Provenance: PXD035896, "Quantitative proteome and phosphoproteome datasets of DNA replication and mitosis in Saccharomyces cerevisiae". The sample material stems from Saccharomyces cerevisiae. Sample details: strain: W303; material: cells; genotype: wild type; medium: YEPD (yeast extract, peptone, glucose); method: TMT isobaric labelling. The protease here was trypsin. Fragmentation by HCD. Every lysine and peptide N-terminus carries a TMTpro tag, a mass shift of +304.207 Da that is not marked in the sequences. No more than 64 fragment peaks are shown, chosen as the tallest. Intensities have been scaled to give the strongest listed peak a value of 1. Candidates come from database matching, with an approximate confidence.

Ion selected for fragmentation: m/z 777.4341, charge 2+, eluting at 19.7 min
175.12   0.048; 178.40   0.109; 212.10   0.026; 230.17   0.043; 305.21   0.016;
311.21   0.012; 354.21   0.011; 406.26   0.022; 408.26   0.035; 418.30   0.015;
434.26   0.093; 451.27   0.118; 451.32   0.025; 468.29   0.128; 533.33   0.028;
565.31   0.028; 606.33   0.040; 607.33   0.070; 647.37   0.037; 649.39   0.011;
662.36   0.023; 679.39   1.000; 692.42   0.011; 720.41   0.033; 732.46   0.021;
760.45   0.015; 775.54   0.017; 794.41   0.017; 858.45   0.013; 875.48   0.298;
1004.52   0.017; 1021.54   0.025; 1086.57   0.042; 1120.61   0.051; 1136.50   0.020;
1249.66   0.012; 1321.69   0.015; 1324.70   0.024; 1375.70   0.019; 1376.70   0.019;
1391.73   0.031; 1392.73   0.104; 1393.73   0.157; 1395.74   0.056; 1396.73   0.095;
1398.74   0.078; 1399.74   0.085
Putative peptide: EVNLDPNPPVR - 0.99
Molecular formula: C62[13C]7H113N17[15N]2O21
Calculated monoisotopic mass: 1552.8534 Da
Explained intensity: 65%
Backbone bonds with an ion: 7 of 10
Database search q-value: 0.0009
Protein: Phosphatidylglycerol/phosphatidylinositol transfer protein (NPC2, Q12408)
Protein positions: 59-69
Species: Saccharomyces cerevisiae
Neutral mass: 1552.854 Da
Residues the ladder does not order: P6-N7, P8-V10
Annotated peaks: 679.39 [y6], 875.48 [b5], 468.29 [y4], 451.27 [y4-NH3], 434.26 [b1], 1120.61 [y10], 175.12 [y1], 1086.57 [b7], 647.37 [b3], 565.31 [y5-NH3], 533.33 [b2], 212.10 [int(PN)], 1021.54 [y9], 662.36 [y6-NH3], 406.26 [a1], 732.46 [a4], 1004.52 [y9-NH3], 794.41 [y7], 305.21 [whole tag], 760.45 [b4], 858.45 [b5-NH3], 354.21 [y3-NH3]